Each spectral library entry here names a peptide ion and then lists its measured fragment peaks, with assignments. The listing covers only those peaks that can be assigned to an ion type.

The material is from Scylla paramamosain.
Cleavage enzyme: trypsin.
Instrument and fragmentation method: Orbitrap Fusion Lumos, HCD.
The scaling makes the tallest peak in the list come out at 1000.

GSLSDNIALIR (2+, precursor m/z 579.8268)
127.050 -- 31 [b2-18]
145.061 -- 49 [b2]
157.133 -- 41 [internal IA-28]
158.092 -- 51 [y1-17]
173.128 -- 119 [internal SL-28]
175.119 -- 386 [y1]
183.112 -- 42 [internal SL-18]
185.128 -- 57 [internal IA]
199.180 -- 249 [internal LI-28]
200.139 -- 48 [internal NI-28]
201.123 -- 110 [internal SL]
203.066 -- 32 [internal SD]
227.175 -- 80 [internal LI]
228.134 -- 66 [internal NI]
230.077 -- 49 [internal DN]
240.134 -- 146 [b3-18]
271.176 -- 103 [y2-17]
288.203 -- 106 [y2]
298.212 -- 32 [internal IAL]
299.171 -- 58 [internal NIA]
317.109 -- 75 [internal SDN]
327.166 -- 38 [b4-18]
343.161 -- 52 [internal DNI]
384.260 -- 49 [y3-17]
401.287 -- 130 [y3]
412.255 -- 34 [internal NIAL]
414.197 -- 43 [internal DNIA]
430.193 -- 57 [internal LSDN]
455.296 -- 39 [y4-17]
472.323 -- 456 [y4]
585.407 -- 189 [y5]
682.424 -- 55 [y6-17]
699.450 -- 458 [y6]
814.476 -- 390 [y7]
883.497 -- 66 [y8-18]
884.480 -- 44 [y8-17]
901.508 -- 1000 [y8]
1014.592 -- 84 [y9]
Estimated confidence: firm, 99%